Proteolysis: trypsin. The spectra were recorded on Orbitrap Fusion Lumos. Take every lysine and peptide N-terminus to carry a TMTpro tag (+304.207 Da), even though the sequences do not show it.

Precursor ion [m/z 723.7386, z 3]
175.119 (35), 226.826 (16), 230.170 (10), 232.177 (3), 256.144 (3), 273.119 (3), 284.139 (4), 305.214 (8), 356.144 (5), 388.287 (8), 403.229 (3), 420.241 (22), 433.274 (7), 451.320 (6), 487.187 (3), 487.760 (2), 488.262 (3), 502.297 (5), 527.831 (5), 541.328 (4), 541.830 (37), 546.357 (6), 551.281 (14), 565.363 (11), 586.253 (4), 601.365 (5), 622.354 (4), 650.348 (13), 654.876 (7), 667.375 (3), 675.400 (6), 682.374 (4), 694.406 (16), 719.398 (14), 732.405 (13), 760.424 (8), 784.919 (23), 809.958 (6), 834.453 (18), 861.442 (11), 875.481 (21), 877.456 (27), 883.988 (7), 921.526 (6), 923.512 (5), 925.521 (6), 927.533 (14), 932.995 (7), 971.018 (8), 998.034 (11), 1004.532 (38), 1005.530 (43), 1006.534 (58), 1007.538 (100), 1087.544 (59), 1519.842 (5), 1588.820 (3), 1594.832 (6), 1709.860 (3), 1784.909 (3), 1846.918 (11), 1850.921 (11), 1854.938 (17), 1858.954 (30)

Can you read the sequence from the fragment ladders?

Precursor (3+) at m/z 723.7386: neutral mass 2168.194 Da.

In the y series, reading runs from the C-terminus and begins at water plus a proton (19.018):
y1 175.119: +156.101 = R
y3 403.229: +228.110 = a gap, perhaps D + L/I, or E + V, or M + P
y4 502.297: +99.068 = V
y5 601.365: +99.068 = V
y6 732.405: +131.040 = M
y7 861.442: +129.037 = E
y9 1087.544: +226.102 = a gap, perhaps E + P
y10 1519.842: +432.298 = K(+304.21)
From the last y ion to the intact peptide (MH+): 649.36 = a gap, not read here

b series, N-terminal residue first, counted from a proton (1.007):
b1 420.241: +419.234 = D with the terminal +304.21
b2 551.281: +131.040 = M
b3 650.348: +99.067 = V

Combined: DMVK[gap 226.102]EMVV[gap 228.110]R. These steps give only the mass of each gap.

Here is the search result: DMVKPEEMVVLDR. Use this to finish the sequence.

Gap 226.102 -> PE (226.095)
Gap 228.110 -> LD (228.111)
Calculated mass 2168.183 Da; observed 2168.194 Da.

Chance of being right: 0.90
Peaks accounted for: y1 at 175.119, y3 at 403.229, y4 at 502.297, y5 at 601.365, y6 at 732.405, y7 at 861.442, y9 at 1087.544, y10 at 1519.842, y10++ at 760.424, y11++ at 809.958, y12++ at 875.481, b1 at 420.241, b2 at 551.281, b3 at 650.348, b4++ at 541.830, b6++ at 654.876, b7++ at 719.398, b8++ at 784.919, b9++ at 834.453, b10++ at 883.988, b12++ at 998.034, y2-NH3 at 273.119, a3 at 622.354, PEE internal at 356.144, PEEM internal at 487.187, PEEMV internal at 586.253, cleaved tag at 305.214
Probable second peptide in the scan: QLESDPWSNIENK, 3+, precursor 723.39. Ions: y1 at 451.320, b2 at 546.357, y2 at 565.363, b3 at 675.400, y3 at 694.406, b5 at 877.456, y5 at 921.526